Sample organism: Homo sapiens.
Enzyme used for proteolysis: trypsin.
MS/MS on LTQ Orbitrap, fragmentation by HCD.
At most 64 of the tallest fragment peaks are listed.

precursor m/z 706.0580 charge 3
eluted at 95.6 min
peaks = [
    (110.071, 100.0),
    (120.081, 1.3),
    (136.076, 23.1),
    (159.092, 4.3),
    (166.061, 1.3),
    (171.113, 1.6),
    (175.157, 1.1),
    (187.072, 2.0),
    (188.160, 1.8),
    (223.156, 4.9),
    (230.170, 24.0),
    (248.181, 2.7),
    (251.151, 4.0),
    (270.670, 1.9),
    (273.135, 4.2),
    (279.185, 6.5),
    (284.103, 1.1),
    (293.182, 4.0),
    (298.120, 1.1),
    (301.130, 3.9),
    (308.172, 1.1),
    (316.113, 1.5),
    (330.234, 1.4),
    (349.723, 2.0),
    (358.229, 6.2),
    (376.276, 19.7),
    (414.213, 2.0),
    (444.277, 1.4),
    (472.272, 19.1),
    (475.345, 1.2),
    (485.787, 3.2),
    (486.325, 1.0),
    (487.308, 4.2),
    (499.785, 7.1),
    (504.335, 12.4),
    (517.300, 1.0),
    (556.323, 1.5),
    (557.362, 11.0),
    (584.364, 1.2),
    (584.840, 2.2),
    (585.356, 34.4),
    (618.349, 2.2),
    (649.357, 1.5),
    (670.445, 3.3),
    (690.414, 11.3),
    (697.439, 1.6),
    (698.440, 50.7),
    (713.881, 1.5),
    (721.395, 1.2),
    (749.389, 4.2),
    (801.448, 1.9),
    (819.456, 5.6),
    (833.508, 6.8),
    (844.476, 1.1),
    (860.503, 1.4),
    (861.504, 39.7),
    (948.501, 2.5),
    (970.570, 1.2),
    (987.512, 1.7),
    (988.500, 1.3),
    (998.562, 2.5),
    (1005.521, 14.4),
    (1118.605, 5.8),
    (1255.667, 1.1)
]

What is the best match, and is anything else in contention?
1) (tmt)-QNILYHLGEEWQK(tmt) [99%]

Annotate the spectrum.
110.071: imm. H
136.076: imm. Y
159.092: imm. W
171.113: int(LG)
187.072: int(GE)
223.156: int(HL-CO)
230.170: whole tag
251.151: int(HL)
273.135: int(YH-CO)
301.130: int(YH)
308.172: int(HLG)
316.113: int(GEE)
330.234: a1
358.229: b1
376.276: y1
414.213: int(LYH)
444.277: a2
472.272: b2
486.325: y2-H2O
487.308: y2-NH3
499.785: b6 2+
504.335: y2
556.323: b7 2+
557.362: a3
584.840: b8 2+
585.356: b3
649.357: b9 2+
670.445: a4
690.414: y3
698.440: b4
713.881: b10 2+
801.448: y4-H2O
819.456: y4
833.508: a5
844.476: b5-NH3
861.504: b5
948.501: y5
970.570: a6
987.512: y6-H2O
988.500: y6-NH3
998.562: b6
1005.521: y6
1118.605: y7
1255.667: y8

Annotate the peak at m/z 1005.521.
The ion at m/z 1005.521 is y6, corresponding to the last 6 residues (GEEWQK), charge 1+.

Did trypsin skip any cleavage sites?
None present.

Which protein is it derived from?
Centromere/kinetochore protein zw10 homolog (ZW10, O43264), residues 171 to 183.

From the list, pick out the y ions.
y1, y2, y3, y4, y5, y6, y7 and y8.